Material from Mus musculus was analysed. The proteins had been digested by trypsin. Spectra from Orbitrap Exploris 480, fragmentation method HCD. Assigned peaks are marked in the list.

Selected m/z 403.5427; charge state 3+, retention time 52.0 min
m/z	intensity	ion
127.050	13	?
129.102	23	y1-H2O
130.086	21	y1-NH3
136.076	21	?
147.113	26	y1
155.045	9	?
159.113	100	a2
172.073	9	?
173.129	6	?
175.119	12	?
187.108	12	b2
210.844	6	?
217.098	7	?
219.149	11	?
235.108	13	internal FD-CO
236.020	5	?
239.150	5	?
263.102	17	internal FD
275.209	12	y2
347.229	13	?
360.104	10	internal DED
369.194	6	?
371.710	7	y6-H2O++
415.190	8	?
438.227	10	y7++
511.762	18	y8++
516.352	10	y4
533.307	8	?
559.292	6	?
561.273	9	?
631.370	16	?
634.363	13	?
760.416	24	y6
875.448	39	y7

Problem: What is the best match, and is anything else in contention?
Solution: SVFDEDLQKK 99%

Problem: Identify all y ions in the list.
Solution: y1, y2, y4, y6, y7 and y8.